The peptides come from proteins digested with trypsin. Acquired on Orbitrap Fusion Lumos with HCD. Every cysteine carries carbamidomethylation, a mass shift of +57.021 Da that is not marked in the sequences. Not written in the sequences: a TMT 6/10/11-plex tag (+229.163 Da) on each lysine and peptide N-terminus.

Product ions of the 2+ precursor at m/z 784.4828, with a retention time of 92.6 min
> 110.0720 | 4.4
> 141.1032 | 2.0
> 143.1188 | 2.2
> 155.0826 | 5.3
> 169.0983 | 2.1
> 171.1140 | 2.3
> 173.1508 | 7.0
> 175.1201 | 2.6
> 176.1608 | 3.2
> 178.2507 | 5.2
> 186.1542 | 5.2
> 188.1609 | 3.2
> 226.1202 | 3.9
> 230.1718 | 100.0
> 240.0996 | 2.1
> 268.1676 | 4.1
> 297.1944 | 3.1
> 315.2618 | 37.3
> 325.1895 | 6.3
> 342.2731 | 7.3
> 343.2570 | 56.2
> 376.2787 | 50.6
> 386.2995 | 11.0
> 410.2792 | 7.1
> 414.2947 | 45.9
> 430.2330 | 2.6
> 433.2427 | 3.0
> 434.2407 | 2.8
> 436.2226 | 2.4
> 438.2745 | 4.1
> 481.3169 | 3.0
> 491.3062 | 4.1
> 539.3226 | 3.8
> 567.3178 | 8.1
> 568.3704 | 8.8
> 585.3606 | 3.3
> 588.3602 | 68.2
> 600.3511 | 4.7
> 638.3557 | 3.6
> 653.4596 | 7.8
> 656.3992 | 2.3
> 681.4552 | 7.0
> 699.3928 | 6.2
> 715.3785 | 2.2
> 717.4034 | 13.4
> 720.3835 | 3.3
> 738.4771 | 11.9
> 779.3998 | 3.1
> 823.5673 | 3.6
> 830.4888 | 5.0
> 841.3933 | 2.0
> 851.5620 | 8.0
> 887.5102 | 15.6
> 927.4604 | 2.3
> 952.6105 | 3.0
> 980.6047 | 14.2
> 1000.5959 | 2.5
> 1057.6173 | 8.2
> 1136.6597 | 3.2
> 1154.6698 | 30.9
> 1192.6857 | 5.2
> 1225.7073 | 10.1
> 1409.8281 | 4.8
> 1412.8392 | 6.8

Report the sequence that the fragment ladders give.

The neutral mass is 1566.951 Da for the 2+ precursor at m/z 784.4828.

The y series is read from the C-terminus and starts from water plus a proton (19.018):
y1 376.2787: +357.2609 = K(+229.16)
y2 491.3062: +115.0275 = D
y3 588.3602: +97.0540 = P
y4 717.4034: +129.0432 = E
y5 830.4888: +113.0854 = L/I
y6 887.5102: +57.0214 = G
y7 1000.5959: +113.0857 = L/I
y8 1057.6173: +57.0214 = G
y9 1154.6698: +97.0525 = P
y10 1225.7073: +71.0375 = A
Delta mass, final y ion to intact peptide (MH+): 342.25 = L/I with the terminal +229.16

b ions, from the N-terminus, starting at a proton (1.007):
b1 343.2570: +342.2497 = L/I with the terminal +229.16
b2 414.2947: +71.0377 = A
b4 568.3704: +154.0757 = a mass that would fit G + P
b5 681.4552: +113.0848 = L/I
b6 738.4771: +57.0219 = G
b7 851.5620: +113.0849 = L/I
b8 980.6047: +129.0427 = E
b10 1192.6857: +212.0810 = a mass that would fit D + P
From: last b ion; to: whole peptide (MH+ - H2O); difference: 357.26 = K(+229.16)

So the match is IAPGLGLEPDK, and its mass works out to 1566.939 Da. Telling L from I takes more than these masses.

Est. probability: 0.99
Matched peaks: 376.2787 [y1 +K] | 491.3062 [y2 +D] | 588.3602 [y3 +P] | 717.4034 [y4 +E] | 830.4888 [y5 +L] | 887.5102 [y6 +G] | 1000.5959 [y7 +L] | 1057.6173 [y8 +G] | 1154.6698 [y9 +P] | 1225.7073 [y10 +A] | 343.2570 [b1 +I] | 414.2947 [b2 +A] | 568.3704 [b4 +PG] | 681.4552 [b5 +L] | 738.4771 [b6 +G] | 851.5620 [b7 +L] | 980.6047 [b8 +E] | 1192.6857 [b10 +PD] | 699.3928 [y4-H2O] | 1136.6597 [y9-H2O] | 315.2618 [a1] | 386.2995 [a2] | 653.4596 [a5] | 823.5673 [a7] | 952.6105 [a8] | 141.1032 [internal AP-CO] | 143.1188 [internal GL-CO] | 155.0826 [internal PG] | 169.0983 [internal AP] | 171.1140 [internal GL] | 226.1202 [internal APG] | 268.1676 [internal PGL] | 325.1895 [internal PGLG] | 438.2745 [internal PGLGL] | 567.3178 [internal PGLGLE] | 230.1718 [cleaved tag]